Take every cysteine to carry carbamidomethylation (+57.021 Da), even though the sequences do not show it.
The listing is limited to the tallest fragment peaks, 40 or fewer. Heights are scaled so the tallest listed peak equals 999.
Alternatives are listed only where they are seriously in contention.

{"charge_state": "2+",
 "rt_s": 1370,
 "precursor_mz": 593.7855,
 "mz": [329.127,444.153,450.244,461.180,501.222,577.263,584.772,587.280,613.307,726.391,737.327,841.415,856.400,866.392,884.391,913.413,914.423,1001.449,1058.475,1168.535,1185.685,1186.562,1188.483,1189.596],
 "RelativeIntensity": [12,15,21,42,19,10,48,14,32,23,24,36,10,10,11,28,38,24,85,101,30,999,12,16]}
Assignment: KGCDLYFQR
How sure: 99%
Modified residues: only the fixed ones | Molecular formula: C52H79N15O15S | Matched intensity: 82% | Cleavages seen: 7 of 8 | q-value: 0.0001 | Observed mass: 1185.556 Da | Residues the ladder does not order: Q8-R9
Fragment matches:
1186.562 → prec
1058.475 → y8
461.180 → b4
841.415 → y6
613.307 → y4
1001.449 → y7
737.327 → b6
726.391 → y5
450.244 → y3
501.222 → y7^2+
444.153 → b4-NH3
329.127 → b3-NH3
884.391 → b7
866.392 → b7-H2O
856.400 → a7

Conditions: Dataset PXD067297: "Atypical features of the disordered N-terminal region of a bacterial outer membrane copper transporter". The sample was sourced from Caulobacter vibrioides NA1000. Experimental condition: strain: NA1000; medium: PYE. Protease for the digest: trypsin. What were the spectra measured on? timsTOF Pro.